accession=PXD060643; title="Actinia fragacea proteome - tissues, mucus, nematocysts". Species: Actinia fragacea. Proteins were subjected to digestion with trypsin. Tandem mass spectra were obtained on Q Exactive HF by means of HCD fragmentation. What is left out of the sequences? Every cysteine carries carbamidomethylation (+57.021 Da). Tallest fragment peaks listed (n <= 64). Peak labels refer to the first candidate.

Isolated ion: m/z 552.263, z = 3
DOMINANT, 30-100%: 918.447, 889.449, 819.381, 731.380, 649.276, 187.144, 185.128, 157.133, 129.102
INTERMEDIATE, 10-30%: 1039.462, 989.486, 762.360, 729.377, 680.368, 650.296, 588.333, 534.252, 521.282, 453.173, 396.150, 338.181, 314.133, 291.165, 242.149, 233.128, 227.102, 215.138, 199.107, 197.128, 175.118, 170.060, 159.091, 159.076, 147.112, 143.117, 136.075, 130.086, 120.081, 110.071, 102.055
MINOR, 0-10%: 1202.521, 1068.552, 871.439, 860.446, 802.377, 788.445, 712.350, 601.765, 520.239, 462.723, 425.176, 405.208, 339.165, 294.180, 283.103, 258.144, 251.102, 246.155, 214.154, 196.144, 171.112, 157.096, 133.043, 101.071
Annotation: a1 (101.071), E immonium (102.055), F immonium (120.081), Y immonium (136.075), y1 (175.118), a2 (214.154), b2 (242.149), b3-18 (338.181), b3-17 (339.165), y3 (405.208), y7^2 (462.723), y8^2 (520.239), y9^2 (601.765), y10^2 (650.296), y5 (680.368), y8 (1039.462), y9 (1202.521)
Top candidate: QLNPYDEDKFTER (confident, 98%)
Formula: C72H107N19O26
Cleavages seen: 8 of 12
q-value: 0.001
Specificity: one end was not made by the enzyme